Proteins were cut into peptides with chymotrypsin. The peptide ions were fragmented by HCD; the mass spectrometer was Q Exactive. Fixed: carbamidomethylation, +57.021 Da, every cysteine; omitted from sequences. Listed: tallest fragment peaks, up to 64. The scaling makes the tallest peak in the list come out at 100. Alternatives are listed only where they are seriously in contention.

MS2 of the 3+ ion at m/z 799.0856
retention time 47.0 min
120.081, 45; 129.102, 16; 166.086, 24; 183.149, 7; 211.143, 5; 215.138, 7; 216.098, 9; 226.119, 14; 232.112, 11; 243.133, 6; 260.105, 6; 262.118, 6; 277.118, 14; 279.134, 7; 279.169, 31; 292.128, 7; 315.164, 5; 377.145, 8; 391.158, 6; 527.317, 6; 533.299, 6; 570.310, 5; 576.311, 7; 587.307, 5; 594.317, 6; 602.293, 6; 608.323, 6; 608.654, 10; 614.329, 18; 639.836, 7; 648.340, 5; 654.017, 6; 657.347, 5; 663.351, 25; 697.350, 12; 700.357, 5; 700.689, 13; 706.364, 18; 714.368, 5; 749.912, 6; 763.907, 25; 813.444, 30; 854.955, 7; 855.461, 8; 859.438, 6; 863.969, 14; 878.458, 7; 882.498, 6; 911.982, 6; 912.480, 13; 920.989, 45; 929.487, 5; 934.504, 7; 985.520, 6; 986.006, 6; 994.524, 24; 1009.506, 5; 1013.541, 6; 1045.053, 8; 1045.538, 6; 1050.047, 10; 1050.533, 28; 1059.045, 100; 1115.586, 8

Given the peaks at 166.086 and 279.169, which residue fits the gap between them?
Gap: 113.083 | Match: leucine or isoleucine (L/I) | Residue mass: 113.084

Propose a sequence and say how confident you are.
CVKVDRTPKGTQGVVTNFEIF, 99%

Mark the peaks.
imm(F) (120.081), y1 (166.086), internal EI-CO (215.138), internal TN (216.098), a2 (232.112), internal EI (243.133), b2 (260.105), internal NF (262.118), internal FE (277.118), y2 (279.169), internal VTN (315.164), internal NFE (391.158), b5 (602.293), b13²⁺ (714.368), b14²⁺ (763.907), b15²⁺ (813.444), b16-H2O²⁺ (854.955), b16-NH3²⁺ (855.461), b7 (859.438), b16²⁺ (863.969), b17-H2O²⁺ (911.982), b17-NH3²⁺ (912.480), b17²⁺ (920.989), b18-H2O²⁺ (985.520), b18-NH3²⁺ (986.006), b18²⁺ (994.524), b19-H2O²⁺ (1050.047), b19-NH3²⁺ (1050.533), b19²⁺ (1059.045), b20²⁺ (1115.586)

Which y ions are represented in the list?
y1 and y2.